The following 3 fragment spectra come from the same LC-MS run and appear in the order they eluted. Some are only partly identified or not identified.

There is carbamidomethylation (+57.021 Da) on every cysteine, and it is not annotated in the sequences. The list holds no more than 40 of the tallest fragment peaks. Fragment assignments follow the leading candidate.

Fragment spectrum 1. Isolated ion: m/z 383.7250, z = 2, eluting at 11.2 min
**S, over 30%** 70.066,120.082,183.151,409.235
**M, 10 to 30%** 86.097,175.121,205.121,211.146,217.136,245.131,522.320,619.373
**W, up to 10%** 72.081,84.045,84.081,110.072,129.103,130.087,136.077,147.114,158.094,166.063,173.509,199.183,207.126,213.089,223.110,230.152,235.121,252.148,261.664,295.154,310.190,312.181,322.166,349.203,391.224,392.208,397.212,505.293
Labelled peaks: no assignments
Top hit: not identified

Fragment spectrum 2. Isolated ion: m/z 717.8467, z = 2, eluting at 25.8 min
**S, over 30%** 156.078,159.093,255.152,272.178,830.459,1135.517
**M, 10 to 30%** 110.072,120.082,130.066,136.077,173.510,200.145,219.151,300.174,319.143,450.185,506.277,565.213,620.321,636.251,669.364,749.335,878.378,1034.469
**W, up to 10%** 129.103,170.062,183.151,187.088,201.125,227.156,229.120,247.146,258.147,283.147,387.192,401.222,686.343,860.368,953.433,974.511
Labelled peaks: no assignments
Top hit: no peptide assigned

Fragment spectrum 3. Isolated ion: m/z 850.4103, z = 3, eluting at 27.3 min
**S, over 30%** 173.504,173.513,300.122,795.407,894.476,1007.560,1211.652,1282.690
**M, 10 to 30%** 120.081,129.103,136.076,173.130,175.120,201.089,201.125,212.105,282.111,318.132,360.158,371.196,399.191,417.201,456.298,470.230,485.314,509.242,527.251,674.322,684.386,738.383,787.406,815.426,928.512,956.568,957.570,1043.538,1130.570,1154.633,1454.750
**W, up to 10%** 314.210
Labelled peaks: no assignments
Top hit: no peptide assigned

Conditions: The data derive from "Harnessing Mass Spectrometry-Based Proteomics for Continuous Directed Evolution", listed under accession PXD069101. The specimen is from Saccharomyces cerevisiae. Sample conditions: method: nano C18 LC, Orbitrap Fusion DDA, label-free. The protease used was trypsin. Ion dissociation was performed by HCD.